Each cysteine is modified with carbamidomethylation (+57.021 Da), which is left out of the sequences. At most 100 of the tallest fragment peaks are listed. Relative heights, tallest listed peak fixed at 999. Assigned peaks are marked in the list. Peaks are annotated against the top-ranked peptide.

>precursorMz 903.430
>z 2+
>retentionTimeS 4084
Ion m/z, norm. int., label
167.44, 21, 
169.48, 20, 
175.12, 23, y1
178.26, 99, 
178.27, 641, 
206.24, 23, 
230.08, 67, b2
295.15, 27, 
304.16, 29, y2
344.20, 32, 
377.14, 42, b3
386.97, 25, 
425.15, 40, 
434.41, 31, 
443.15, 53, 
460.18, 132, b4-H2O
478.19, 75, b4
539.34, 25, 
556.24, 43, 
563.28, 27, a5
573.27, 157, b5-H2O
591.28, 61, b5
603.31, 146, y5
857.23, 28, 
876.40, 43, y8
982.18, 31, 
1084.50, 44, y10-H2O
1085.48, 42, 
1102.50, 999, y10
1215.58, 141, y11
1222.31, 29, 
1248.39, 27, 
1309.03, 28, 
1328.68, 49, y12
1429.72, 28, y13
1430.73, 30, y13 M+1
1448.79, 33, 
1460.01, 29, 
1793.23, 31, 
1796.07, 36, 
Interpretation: DNFTLIPEGTN[Deamidated]GIEER
Reliability: 98%
Alternatives: -
PTMs: deamidation on N11; Elemental formula: C77H120N20O30; Monoisotopic mass: 1804.8479 Da; Share of listed intensity explained: 60%; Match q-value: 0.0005; Order not shown by the fragments: D1-N2, P7-E8, G9-N11, G12-E14

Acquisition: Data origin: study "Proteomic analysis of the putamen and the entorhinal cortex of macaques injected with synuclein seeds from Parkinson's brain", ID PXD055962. Experimental condition: organism: Papio (baboon). The digest was prepared with trypsin. Instrument: Orbitrap Fusion Lumos (fragmentation by HCD).